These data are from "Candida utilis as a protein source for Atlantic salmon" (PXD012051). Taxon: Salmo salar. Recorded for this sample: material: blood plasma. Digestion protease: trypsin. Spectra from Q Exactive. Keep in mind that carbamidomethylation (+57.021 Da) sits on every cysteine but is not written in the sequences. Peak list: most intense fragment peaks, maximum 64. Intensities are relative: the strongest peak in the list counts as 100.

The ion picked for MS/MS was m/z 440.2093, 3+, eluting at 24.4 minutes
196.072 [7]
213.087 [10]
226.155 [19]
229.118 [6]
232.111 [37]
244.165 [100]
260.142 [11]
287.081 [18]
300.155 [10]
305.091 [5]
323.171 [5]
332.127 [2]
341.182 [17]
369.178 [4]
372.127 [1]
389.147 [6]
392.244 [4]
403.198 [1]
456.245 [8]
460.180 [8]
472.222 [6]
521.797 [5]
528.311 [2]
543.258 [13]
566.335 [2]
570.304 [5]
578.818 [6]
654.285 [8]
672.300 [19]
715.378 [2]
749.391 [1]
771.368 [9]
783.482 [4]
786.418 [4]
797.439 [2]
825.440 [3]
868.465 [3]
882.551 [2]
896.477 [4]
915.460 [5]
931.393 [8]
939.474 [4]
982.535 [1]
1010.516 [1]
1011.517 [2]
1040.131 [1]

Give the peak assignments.
y2 +PK (244.17); y4 +PD (456.25); y6 +MK (715.38); y7 +A (786.42); y8 +E (915.46); b3 +GSC (305.09); y2-H2O (226.16); y3-H2O (341.18); y5-H2O (566.34); b3-H2O (287.08); internal PD (213.09); internal VE (229.12); internal MK (260.14); internal VEA (300.16); internal EAM (332.13); internal CVE (389.15); internal MKPD (472.22)

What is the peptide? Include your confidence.
GSCVEAMKPDPK
Confidence in the match: secure

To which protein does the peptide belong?
Albumin 1 (alb1, P21848), residues 307 to 318; number of other genes with the same peptide: 1.

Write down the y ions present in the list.
y2, y4, y6, y7 and y8.

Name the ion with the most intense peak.
m/z 244.165 = y2; the last 2 residues (PK), charge 1+.